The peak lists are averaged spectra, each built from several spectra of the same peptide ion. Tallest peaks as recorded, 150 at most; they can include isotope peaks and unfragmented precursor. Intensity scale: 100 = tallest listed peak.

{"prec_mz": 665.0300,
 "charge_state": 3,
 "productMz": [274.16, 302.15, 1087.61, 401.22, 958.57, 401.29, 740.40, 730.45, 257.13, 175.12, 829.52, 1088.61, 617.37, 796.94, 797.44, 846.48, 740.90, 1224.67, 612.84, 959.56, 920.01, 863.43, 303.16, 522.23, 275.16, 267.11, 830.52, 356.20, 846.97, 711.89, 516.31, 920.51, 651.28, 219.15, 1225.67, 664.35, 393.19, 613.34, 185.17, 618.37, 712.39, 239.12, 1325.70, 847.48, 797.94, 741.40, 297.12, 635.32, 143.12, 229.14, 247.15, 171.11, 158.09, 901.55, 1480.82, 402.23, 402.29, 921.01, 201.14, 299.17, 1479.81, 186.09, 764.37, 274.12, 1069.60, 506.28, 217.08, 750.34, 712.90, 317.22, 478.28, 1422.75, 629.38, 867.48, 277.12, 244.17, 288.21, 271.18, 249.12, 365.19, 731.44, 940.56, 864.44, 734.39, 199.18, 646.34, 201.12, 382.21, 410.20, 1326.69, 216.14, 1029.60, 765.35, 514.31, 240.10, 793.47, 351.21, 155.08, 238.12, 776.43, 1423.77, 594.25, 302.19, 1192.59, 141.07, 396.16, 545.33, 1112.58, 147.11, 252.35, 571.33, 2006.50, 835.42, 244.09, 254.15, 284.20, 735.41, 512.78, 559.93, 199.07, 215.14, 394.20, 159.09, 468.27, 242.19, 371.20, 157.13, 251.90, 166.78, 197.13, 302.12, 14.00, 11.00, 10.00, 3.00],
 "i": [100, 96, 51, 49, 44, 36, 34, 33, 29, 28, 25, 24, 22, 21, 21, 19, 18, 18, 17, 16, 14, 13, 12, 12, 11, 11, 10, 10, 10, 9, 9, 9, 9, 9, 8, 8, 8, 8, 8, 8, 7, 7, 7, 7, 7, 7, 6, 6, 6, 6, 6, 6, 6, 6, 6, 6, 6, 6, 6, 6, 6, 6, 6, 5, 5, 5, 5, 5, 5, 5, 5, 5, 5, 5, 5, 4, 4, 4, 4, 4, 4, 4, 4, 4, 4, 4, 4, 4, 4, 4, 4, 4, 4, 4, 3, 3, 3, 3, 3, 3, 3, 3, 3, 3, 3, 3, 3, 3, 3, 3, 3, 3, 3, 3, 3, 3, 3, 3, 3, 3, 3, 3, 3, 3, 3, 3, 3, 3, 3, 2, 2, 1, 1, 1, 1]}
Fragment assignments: y1 +R = 175.12 | y2 +I = 288.21 | y3 +L = 401.29 | y5 +TD = 617.37 | y6 +I = 730.45 | y7 +V = 829.52 | y8 +E = 958.57 | y9 +E = 1087.61 | y10 +H = 1224.67 | y10^2 = 612.84 | y11 +T = 1325.70 | y12 +P = 1422.75 | y12^2 = 711.89 | y13 +G = 1479.81 | y13^2 = 740.40 | y14^2 +L = 796.94 | y15^2 +V = 846.48 | y16^2 +F = 920.01 | b1 +[+57.0215]-P = 155.08 | b2 +F = 302.15 | b3 +V = 401.22 | b4 +L = 514.31 | b5 +G = 571.33 | y1-NH3 = 158.09 | y2-NH3 = 271.18 | y8-H2O = 940.56 | y9-H2O = 1069.60 | a2 = 274.16 | internal LG-CO = 143.12 | internal LG = 171.11 | internal IT-H2O = 197.13 | internal TD-H2O = 199.07 | internal IT = 215.14 | internal TD = 217.08 | internal FV-CO = 219.15 | internal TH = 239.12 | internal FV = 247.15 | internal HE = 267.11 | internal GPTH = 393.19 | internal HEE = 396.16 | internal PTHEE = 594.25 | a2 iso1 = 275.16 | b2 iso1 = 303.16 | b3 iso1 = 402.23 | y3 iso1 = 402.29 | y10^2 iso1 = 613.34 | y5 iso1 = 618.37 | y12^2 iso1 = 712.39 | y12^2 iso2 = 712.90 | y13^2 iso1 = 740.90 | y13^2 iso2 = 741.40 | y14^2 iso1 = 797.44 | y14^2 iso2 = 797.94 | y7 iso1 = 830.52 | y15^2 iso1 = 846.97 | y15^2 iso2 = 847.48 | y16^2 iso1 = 920.51 | y16^2 iso2 = 921.01 | y8 iso1 = 959.56 | y9 iso1 = 1088.61 | y10 iso1 = 1225.67 | y11 iso1 = 1326.69 | y12 iso1 = 1423.77 | y13 iso1 = 1480.82
Peptide call: [+57.0215]-PFVLGPTHEEVITDLIR
Reliability: 0.99
Mods: carbamidomethylation on the N-terminus
Formula: C91H145N23O27
Calculated mass: 1992.0680 Da
Stretches of unproven order: T13-D14

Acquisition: The sample was prepared from Escherichia coli. Fragmentation was done with HCD.